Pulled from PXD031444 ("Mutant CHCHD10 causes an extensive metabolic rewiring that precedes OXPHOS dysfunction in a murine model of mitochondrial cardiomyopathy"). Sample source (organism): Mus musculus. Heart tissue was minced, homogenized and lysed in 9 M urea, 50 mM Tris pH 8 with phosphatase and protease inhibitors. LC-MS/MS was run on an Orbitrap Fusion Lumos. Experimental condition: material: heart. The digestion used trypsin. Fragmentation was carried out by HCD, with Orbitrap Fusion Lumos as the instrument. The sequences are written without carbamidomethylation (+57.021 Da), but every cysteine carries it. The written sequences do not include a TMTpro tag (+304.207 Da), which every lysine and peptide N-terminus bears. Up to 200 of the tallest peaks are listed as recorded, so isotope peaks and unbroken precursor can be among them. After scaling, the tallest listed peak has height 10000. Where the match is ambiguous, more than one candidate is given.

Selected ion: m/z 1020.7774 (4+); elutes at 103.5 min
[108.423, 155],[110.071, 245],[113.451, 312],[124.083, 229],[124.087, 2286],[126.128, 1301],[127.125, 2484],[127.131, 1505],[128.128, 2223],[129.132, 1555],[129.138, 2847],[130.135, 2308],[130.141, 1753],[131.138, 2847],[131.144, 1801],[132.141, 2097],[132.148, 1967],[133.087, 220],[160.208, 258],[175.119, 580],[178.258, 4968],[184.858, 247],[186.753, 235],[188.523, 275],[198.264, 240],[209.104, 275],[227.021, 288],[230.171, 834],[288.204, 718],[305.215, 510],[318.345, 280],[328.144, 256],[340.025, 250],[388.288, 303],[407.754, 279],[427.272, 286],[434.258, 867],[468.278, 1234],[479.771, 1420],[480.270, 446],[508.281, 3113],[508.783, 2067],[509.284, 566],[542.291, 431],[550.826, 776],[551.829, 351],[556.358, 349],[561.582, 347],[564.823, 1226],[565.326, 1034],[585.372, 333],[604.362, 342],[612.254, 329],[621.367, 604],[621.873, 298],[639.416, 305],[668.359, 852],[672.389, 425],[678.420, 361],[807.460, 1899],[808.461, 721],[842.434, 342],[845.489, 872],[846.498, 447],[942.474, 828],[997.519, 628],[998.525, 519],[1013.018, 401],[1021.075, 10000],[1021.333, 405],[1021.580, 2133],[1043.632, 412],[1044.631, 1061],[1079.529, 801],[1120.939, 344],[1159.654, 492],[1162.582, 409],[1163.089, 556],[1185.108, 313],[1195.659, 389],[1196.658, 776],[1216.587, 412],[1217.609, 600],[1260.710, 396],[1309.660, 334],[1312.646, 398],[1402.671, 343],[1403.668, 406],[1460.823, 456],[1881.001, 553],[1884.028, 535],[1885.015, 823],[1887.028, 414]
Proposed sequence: no peptide assigned
Precursor neutral mass: 4079.080 Da